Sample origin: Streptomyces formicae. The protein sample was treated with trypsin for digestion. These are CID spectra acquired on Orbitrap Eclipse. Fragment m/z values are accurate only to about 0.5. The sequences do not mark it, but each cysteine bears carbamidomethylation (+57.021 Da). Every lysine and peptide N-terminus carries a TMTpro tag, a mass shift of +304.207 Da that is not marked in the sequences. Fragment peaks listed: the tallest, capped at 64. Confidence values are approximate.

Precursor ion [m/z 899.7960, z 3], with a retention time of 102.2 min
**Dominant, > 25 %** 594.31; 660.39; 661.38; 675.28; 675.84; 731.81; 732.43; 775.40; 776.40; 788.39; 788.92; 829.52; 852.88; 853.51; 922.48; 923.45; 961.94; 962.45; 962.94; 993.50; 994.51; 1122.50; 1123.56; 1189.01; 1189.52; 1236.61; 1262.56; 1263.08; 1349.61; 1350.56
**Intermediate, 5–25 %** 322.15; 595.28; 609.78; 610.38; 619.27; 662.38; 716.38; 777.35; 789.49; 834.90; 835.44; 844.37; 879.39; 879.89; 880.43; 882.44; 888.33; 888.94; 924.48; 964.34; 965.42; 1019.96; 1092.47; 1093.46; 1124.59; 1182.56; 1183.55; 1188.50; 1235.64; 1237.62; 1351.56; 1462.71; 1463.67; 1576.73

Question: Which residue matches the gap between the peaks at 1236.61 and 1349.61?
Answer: The spacing comes out at 113.00. That corresponds to leucine or isoleucine (L/I), residue mass 113.08.

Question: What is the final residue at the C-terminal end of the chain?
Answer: Arginine, i.e. R.

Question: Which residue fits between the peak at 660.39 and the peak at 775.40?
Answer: Spacing 115.01 -> aspartate (D), residue mass 115.03.

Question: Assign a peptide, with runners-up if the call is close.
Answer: SSDPGSEQSGLLLEAFDPQLFR [99%]

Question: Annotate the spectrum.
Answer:
322.15,y2
594.31,b3
595.28,b3 isotope
660.39,y5
661.38,y5 isotope
675.28,b11++ or y11++
731.81,b12++ or y12++
775.40,y6
776.40,y6 isotope
788.39,b13++
835.44,b6
844.37,b14-H2O++ or b14-NH3++
852.88,b14++
879.39,b15-H2O++
888.94,b15++
922.48,y7
962.45,b16++
964.34,b7
965.42,b7 isotope
993.50,y8
1019.96,b17++
1092.47,b8
1093.46,b8 isotope
1122.50,y9
1189.01,b20++
1235.64,y10
1236.61,b10
1237.62,b10 isotope
1262.56,b21++
1349.61,b11
1350.56,b11 isotope
1462.71,b12
1463.67,b12 isotope

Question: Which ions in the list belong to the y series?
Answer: y2, y5, y6, y7, y8, y9 and y10.

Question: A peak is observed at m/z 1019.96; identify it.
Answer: What appears at m/z 1019.96 is b17++, namely the first 17 residues (SSDPGSEQSGLLLEAFD), charge 2+.

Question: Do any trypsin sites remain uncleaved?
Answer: None.

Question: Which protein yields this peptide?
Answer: Diaminobutyrate-pyruvate transaminase & L-2,4-diaminobutyrate decarboxylase (KY5_6408c, A0A291QIU2), residues 6 to 27.